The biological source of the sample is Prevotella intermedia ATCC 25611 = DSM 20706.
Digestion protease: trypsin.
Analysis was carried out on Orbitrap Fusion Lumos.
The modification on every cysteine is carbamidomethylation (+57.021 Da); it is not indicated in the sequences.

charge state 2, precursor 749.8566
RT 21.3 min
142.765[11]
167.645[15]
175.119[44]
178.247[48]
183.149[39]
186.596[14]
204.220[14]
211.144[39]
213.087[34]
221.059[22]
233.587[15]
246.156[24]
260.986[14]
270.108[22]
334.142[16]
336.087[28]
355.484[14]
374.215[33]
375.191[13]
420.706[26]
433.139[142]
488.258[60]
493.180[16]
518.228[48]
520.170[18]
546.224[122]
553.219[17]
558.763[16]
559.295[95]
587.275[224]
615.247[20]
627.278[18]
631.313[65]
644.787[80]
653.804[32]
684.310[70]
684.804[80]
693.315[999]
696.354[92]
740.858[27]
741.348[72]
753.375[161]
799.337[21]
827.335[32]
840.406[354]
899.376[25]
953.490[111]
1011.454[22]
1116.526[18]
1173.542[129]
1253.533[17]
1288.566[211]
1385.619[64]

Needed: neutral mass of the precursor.
It comes to 1497.699 Da, via (m/z − 1.00728) × 2.

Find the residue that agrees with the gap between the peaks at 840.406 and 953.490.
gap=113.084; residue=leucine or isoleucine (L/I); residue mass=113.084

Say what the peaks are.
y1 +R: 175.119
y2 +A: 246.156
y3 +Q: 374.215
y4 +N: 488.258
y5 +A: 559.295
y6 +H: 696.354
y7 +G: 753.375
y8 +S: 840.406
y8^2: 420.706
y9 +I: 953.490
y10 +M(diox): 1116.526
y10^2: 558.763
y11 +G: 1173.542
y11^2: 587.275
y12 +D: 1288.566
y12^2: 644.787
y13 +P: 1385.619
y13^2: 693.315
b2 +IP: 211.144
b5 +DGM(diox): 546.224
b10: 1011.454
b12^2 +NQ: 627.278
y13-H2O^2: 684.310
y13-NH3^2: 684.804
a2: 183.149
a5: 518.228
prec-H2O^2: 740.858
prec-NH3^2: 741.348
internal-PD: 213.087
internal-GM(diox): 221.059
internal-PDG: 270.108
internal-GM(diox)I: 334.142
internal-DGM(diox): 336.087
internal-PDGM(diox): 433.139

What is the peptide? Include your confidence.
1. IPDGM(diox)ISGHANQAR	0.90

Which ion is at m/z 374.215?
m/z 374.215 = y3; the last 3 residues (QAR), charge 1+.

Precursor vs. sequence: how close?
From the calculated m/z, 749.8570, an error of -0.5 ppm follows.